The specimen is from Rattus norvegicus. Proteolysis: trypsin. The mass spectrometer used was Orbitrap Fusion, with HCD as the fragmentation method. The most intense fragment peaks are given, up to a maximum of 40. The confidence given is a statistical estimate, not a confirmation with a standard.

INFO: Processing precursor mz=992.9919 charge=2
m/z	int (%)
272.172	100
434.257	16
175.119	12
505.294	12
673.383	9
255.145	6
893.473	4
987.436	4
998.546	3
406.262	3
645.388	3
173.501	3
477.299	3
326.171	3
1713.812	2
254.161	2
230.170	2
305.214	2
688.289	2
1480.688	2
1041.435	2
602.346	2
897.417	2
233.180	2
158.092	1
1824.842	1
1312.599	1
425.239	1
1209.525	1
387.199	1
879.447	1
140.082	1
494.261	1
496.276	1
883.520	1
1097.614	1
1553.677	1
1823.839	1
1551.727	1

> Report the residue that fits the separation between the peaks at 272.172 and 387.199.
The separation is 115.027, consistent with aspartate (D) at residue mass 115.027.

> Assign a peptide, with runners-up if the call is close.
[+304.2071]-EAPAPLDVAEGEDDPR [firm]

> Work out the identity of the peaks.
[(175.119, "y1 +R"), (272.172, "y2 +P"), (387.199, "y3 +D"), (688.289, "y6 +GED"), (987.436, "y9 +VAE"), (1312.599, "y12 +PLD"), (1480.688, "y14 +PA"), (1551.727, "y15 +A"), (434.257, "b1 +[+304.2071]-E"), (505.294, "b2 +A"), (602.346, "b3 +P"), (673.383, "b4 +A"), (883.520, "b6 +PL"), (998.546, "b7 +D"), (1097.614, "b8 +V"), (1713.812, "b14"), (158.092, "y1-NH3"), (254.161, "y2-H2O"), (255.145, "y2-NH3"), (406.262, "a1"), (477.299, "a2"), (645.388, "a4"), (326.171, "internal PLD"), (425.239, "internal PLDV"), (494.261, "internal PAPLD"), (496.276, "internal PLDVA"), (305.214, "intact tag")]